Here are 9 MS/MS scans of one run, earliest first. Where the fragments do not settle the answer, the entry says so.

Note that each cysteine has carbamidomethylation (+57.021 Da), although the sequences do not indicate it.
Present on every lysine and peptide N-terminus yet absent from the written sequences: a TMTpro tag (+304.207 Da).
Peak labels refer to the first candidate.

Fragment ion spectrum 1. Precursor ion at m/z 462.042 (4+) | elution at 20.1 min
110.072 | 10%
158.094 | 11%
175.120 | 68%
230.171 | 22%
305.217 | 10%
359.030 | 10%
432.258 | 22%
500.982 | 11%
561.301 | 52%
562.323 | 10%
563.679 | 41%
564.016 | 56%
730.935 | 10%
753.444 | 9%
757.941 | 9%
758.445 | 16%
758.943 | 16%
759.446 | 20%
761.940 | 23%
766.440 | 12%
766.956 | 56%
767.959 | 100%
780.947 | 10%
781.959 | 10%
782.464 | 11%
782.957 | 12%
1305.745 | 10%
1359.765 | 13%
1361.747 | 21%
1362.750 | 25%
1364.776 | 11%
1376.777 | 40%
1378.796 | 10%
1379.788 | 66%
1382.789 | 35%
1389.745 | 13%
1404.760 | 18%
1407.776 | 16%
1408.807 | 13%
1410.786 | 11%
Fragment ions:
* 175.12 = y1 +R
* 432.26 = y4 +SVA
* 561.30 = y5 +E
* 500.98 = b5 3+
* 158.09 = y1-NH3
* 305.22 = intact tag
Likeliest peptide: KKDESVAR (0.99)
Mods: only the fixed ones
Cleavages seen: 4 of 7
Protein: Secretogranin-1 (Chgb, P16014)
Position in protein: 208-215
Organism: Mus musculus
Precursor neutral mass: 1844.139 Da
Residues whose order the peaks leave open: K1-D3, V6-A7

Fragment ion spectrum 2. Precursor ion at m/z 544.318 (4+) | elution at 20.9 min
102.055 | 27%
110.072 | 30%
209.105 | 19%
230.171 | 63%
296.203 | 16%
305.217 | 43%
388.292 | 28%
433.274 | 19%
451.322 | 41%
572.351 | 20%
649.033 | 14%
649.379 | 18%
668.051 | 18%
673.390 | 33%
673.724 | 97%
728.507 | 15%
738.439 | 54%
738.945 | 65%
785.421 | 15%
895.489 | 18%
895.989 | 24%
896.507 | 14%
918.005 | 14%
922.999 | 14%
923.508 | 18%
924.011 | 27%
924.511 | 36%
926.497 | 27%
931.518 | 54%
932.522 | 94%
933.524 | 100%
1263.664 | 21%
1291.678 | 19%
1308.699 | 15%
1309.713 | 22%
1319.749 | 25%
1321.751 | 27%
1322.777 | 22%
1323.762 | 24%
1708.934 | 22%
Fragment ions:
* 451.32 = y1 +K
* 572.35 = b2-NH3
* 102.06 = E immonium
* 305.22 = intact tag
Likeliest peptide: RQEEEESVKK (0.55); or something unlisted (0.45)
Precursor neutral mass: 2173.243 Da

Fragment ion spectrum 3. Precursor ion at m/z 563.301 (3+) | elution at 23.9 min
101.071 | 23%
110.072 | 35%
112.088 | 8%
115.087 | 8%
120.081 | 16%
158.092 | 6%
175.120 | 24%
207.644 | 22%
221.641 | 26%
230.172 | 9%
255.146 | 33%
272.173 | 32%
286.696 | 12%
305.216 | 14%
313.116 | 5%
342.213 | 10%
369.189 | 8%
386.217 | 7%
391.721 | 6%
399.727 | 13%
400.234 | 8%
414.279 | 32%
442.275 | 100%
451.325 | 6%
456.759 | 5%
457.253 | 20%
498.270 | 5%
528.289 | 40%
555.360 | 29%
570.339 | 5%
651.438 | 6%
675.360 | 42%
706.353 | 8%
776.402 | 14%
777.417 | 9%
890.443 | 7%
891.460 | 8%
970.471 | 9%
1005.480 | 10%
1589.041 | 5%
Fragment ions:
* 175.12 = y1 +R
* 272.17 = y2 +P
* 386.22 = y3 +N
* 457.25 = y4 +A
* 528.29 = y5 +A
* 675.36 = y6 +F
* 776.40 = y7 +T
* 1005.48 = y9 +DN
* 442.28 = b1 +H
* 221.64 = b1 2+
* 555.36 = b2 +L
* 342.21 = b3 2+ +Q
* 399.73 = b4 2+ +D
* 158.09 = y1-NH3
* 255.15 = y2-NH3
* 369.19 = y3-NH3
* 498.27 = b6-H2O 2+
* 414.28 = a1
* 101.07 = Q immonium
* 110.07 = H immonium
* 112.09 = R-NH3 immonium
* 120.08 = F immonium
* 305.22 = intact tag
Likeliest peptide: HLQDNTFAANPR (0.99)
Mods: only the fixed ones
Cleavages seen: 11 of 11
Protein: Nuclear pore complex protein Nup85 (Nup85, Q8R480)
Position in protein: 268-279
Organism: Mus musculus
Precursor neutral mass: 1686.881 Da
Residues whose order the peaks leave open: none

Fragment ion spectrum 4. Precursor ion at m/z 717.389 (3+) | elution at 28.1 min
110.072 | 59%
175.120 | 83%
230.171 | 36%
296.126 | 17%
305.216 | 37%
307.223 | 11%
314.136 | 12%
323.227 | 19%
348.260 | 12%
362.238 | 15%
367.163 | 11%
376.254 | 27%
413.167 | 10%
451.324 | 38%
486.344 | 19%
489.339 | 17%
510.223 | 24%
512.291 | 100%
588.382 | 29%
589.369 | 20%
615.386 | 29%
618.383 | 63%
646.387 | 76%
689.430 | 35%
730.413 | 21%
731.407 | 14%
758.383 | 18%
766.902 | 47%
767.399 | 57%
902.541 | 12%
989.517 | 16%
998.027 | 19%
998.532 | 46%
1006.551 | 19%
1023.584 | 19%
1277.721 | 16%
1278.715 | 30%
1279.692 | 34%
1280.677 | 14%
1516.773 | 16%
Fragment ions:
* 175.12 = y1 +R
* 486.34 = y4 +VVL
* 615.39 = y5 +E
* 730.41 = y6 +D
* 1023.58 = y8 +HR
* 512.29 = y8 2+
* 766.90 = y13 2+
* 376.25 = b1 +A
* 489.34 = b2 +L
* 618.38 = b3 +E
* 1006.55 = y8-NH3
* 758.38 = y13-NH3 2+
* 348.26 = a1
* 413.17 = internal-PAED
* 510.22 = internal-PPAED
* 110.07 = H immonium
* 305.22 = intact tag
* 767.40 = y13 2+ iso1
Likeliest peptide: ALEPPAEDHRDEVVLR (0.90)
Mods: only the fixed ones
Cleavages seen: 8 of 15
Protein: Rho GTPase-activating protein 23 (Arhgap23, Q69ZH9)
Position in protein: 475-490
Organism: Mus musculus
Precursor neutral mass: 2149.145 Da
Residues whose order the peaks leave open: P4-D8, H9-R10, V13-L15

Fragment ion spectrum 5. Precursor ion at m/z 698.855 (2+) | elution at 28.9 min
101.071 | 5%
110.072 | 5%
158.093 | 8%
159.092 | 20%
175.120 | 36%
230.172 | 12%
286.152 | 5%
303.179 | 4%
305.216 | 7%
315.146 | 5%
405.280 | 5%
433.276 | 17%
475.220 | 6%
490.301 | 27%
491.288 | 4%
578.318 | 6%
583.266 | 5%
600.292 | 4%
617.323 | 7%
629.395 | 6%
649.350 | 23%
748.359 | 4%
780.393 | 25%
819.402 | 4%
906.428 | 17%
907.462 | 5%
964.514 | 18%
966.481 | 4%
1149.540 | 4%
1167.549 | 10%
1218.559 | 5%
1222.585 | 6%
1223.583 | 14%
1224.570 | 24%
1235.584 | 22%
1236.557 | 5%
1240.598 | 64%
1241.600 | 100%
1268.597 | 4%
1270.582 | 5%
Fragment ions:
* 175.12 = y1 +R
* 303.18 = y2 +Q
* 617.32 = y4 +WQ
* 748.36 = y5 +M
* 819.40 = y6 +A
* 906.43 = y7 +S
* 491.29 = b2 +GE
* 578.32 = b3 +S
* 649.35 = b4 +A
* 780.39 = b5 +M
* 966.48 = b6 +W
* 1222.59 = b8 +QQ
* 158.09 = y1-NH3
* 286.15 = y2-NH3
* 600.29 = y4-NH3
* 101.07 = Q immonium
* 159.09 = W immonium
* 305.22 = intact tag
Likeliest peptide: GESAMWQQR (0.99)
Mods: only the fixed ones
Cleavages seen: 7 of 8
Protein: Golgin subfamily A member 2 (Golga2, Q921M4)
Position in protein: 402-410
Organism: Mus musculus
Precursor neutral mass: 1395.695 Da
Residues whose order the peaks leave open: G1-E2

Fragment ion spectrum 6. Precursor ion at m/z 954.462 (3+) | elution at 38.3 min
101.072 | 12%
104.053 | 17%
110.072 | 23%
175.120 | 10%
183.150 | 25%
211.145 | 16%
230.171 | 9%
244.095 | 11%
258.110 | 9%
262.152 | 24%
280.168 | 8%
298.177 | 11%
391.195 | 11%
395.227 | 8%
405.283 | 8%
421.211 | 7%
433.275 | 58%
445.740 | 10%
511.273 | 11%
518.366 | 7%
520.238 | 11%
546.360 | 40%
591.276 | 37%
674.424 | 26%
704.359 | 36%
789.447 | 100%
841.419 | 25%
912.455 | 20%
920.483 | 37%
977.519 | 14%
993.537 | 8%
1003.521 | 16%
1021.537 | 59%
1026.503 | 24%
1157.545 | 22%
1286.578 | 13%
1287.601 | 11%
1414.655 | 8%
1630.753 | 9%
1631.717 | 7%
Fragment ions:
* 175.12 = y1 +R
* 262.15 = y2 +S
* 391.20 = y3 +E
* 520.24 = y4 +E
* 591.28 = y5 +A
* 704.36 = y6 +L
* 841.42 = y7 +H
* 421.21 = y7 2+
* 912.46 = y8 +A
* 1026.50 = y9 +N
* 1157.55 = y10 +M
* 1286.58 = y11 +E
* 1414.66 = y12 +Q
* 433.28 = b1 +Q
* 546.36 = b2 +I
* 674.42 = b3 +Q
* 789.45 = b4 +D
* 920.48 = b5 +M
* 1021.54 = b6 +T
* 1003.52 = b6-H2O
* 405.28 = a1
* 518.37 = a2
* 993.54 = a6
* 183.15 = internal-PL-CO
* 211.15 = internal-PL
* 244.10 = internal-QD
* 258.11 = internal-EQ
* 280.17 = internal-PLS-H2O
* 298.18 = internal-PLS
* 101.07 = Q immonium
* 104.05 = M immonium
* 110.07 = H immonium
Likeliest peptide: QIQDMTPLSEQEMNAHLAEESR (0.99)
Mods: only the fixed ones
Cleavages seen: 18 of 21
Protein: Plexin-D1 (Plxnd1, Q3UH93)
Position in protein: 1841-1862
Organism: Mus musculus
Precursor neutral mass: 2860.364 Da
Residues whose order the peaks leave open: P7-E10

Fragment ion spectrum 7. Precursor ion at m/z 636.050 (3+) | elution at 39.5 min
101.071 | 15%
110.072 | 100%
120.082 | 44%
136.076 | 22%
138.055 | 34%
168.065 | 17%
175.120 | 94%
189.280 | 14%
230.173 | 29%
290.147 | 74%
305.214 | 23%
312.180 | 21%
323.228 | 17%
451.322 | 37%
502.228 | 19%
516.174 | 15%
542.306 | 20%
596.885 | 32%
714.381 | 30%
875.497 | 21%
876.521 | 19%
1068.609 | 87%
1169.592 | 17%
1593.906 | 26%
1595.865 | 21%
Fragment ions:
* 175.12 = y1 +R
* 290.15 = y2 +D
* 502.23 = y4 +PD
* 714.38 = y6 +LV
* 596.89 = b5 2+
* 101.07 = Q immonium
* 305.21 = intact tag
Likeliest peptide: KVLQDLVPDDR (0.90)
Mods: only the fixed ones
Cleavages seen: 4 of 10
Precursor neutral mass: 1905.128 Da
Residues whose order the peaks leave open: K1-D5, L6-V7, P8-D9

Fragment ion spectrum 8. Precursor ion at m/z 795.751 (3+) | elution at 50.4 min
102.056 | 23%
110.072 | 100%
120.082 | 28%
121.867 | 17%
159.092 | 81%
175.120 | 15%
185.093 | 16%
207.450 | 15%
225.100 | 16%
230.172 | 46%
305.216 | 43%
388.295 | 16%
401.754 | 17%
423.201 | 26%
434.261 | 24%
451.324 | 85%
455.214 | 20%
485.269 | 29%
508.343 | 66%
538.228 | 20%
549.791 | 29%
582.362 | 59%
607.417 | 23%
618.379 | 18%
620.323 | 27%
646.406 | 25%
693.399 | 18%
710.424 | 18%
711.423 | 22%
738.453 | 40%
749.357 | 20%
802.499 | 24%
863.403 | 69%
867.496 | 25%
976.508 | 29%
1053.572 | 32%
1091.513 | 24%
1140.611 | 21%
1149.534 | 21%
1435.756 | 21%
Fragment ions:
* 451.32 = y1 +K
* 582.36 = y2 +M
* 710.42 = y3 +Q
* 434.26 = b1 +E
* 620.32 = b3 +GE
* 749.36 = b4 +E
* 863.40 = b5 +N
* 976.51 = b6 +I
* 1091.51 = b7 +D
* 693.40 = y3-NH3
* 102.06 = E immonium
* 159.09 = W immonium
* 305.22 = intact tag
Likeliest peptide: EGEENIDGVEWLQMK (0.99)
Mods: only the fixed ones
Cleavages seen: 9 of 14
Protein: General transcription factor 3C polypeptide 6 (Gtf3c6, Q9D8P7)
Position in protein: 123-137
Organism: Mus musculus
Precursor neutral mass: 2384.231 Da
Residues whose order the peaks leave open: G2-E3, G8-L12

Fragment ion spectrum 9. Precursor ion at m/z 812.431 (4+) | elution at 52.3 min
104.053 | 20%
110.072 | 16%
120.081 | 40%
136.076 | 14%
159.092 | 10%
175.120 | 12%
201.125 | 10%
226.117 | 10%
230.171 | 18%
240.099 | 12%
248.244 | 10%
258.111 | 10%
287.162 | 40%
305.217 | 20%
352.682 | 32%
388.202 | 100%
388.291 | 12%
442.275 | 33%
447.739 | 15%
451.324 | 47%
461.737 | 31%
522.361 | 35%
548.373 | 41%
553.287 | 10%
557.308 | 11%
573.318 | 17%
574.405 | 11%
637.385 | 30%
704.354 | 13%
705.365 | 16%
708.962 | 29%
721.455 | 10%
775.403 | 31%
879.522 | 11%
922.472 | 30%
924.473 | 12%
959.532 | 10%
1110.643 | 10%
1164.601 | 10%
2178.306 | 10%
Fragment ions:
* 451.32 = y1 +K
* 522.36 = y2 +A
* 637.39 = y3 +D
* 879.52 = y5 +EI
* 442.28 = b1 +H
* 573.32 = b2 +M
* 287.16 = b2 2+
* 704.35 = b3 +M
* 352.68 = b3 2+
* 775.40 = b4 +A
* 388.20 = b4 2+
* 922.47 = b5 +F
* 461.74 = b5 2+
* 1164.60 = b7 +IE
* 240.10 = internal-EQ-H2O
* 258.11 = internal-EQ
* 104.05 = M immonium
* 110.07 = H immonium
* 120.08 = F immonium
* 305.22 = intact tag
Likeliest peptide: HMMAFIEQEANEKAEEIDAK (0.99)
Mods: only the fixed ones
Cleavages seen: 10 of 19
Precursor neutral mass: 3245.695 Da
Residues whose order the peaks leave open: I6-E7, Q8-E15, E16-I17

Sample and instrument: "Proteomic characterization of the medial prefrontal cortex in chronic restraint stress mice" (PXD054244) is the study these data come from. Species: Mus musculus. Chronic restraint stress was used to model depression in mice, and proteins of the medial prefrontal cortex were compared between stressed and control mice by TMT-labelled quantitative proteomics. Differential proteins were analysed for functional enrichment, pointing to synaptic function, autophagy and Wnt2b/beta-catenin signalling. Recorded for this sample: material: medial prefrontal cortex. Proteolysis: trypsin. Acquisition was done on Orbitrap Fusion Lumos.